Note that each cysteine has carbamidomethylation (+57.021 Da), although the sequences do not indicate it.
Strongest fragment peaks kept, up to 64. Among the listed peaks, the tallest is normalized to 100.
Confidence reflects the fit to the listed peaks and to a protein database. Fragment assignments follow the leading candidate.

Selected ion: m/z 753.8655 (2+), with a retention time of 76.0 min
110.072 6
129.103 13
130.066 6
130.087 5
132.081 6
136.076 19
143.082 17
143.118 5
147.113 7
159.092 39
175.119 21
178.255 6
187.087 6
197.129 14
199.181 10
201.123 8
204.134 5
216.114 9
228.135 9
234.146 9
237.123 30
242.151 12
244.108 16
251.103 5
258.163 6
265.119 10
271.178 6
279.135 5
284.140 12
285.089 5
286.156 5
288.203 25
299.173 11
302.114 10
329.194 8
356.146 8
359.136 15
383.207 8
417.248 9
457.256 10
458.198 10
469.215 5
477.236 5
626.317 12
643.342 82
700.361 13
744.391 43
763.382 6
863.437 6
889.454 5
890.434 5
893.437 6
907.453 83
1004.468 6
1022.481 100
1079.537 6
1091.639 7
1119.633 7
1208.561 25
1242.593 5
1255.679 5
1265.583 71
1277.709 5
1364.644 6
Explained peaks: 175.12 y1 +R, 288.20 y2 +L, 417.25 y3 +E, 643.34 y5 +PE, 744.39 y6 +T, 907.45 y7 +Y, 1022.48 y8 +D, 1208.56 y9 +W, 1265.58 y10 +G, 1364.64 y11 +V, 143.08 b2 +AA, 242.15 b3 +V, 299.17 b4 +G, 271.18 y2-NH3, 626.32 y5-NH3, 890.43 y7-NH3, 1004.47 y8-H2O, 216.11 internal GW-CO, 228.14 internal AVG, 237.12 internal YT-CO, 244.11 internal GW, 265.12 internal YT, 302.11 internal WD, 356.15 internal PEE, 359.14 internal GWD, 136.08 imm Y, 159.09 imm W
Proposed sequence: AAVGWDYTPEELR
Confidence: confident
Close rivals: none in contention
Mass error: +0.9 ppm
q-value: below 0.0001
Observed mass: 1505.716 Da

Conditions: Organism of origin: Moorella thermoacetica ATCC 39073. Sample conditions: strain: ATCC 39073. Digestion was done with trypsin. Acquired on Orbitrap Fusion Lumos with HCD.